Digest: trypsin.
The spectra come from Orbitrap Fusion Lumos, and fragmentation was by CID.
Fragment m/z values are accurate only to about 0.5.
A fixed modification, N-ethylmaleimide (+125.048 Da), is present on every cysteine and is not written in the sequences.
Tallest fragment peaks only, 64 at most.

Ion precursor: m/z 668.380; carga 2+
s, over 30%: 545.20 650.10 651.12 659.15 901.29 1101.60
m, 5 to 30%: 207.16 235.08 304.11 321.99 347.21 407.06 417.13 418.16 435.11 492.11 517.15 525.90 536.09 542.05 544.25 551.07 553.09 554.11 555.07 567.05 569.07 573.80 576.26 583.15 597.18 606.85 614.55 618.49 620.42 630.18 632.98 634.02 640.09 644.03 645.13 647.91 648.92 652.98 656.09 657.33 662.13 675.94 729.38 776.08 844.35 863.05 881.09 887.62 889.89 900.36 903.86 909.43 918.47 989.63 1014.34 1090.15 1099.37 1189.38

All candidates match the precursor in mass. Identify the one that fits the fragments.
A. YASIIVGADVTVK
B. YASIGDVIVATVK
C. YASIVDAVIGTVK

B - YASIGDVIVATVK. Matched b and y ions: 11 for A, 19 for B and 13 for C.

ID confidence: 0.99
Fragment ions:
901.29	y9
659.15	prec-H2O 2+
1101.60	y11
630.18	y6
1014.34	y10
844.35	y8
418.16	y4
417.13	b4-H2O
729.38	y7
900.36	b9-H2O
517.15	y5
347.21	y3
407.06	a4
235.08	b2
435.11	b4
492.11	b5
1189.38	b12
321.99	b3
918.47	b9
207.16	a2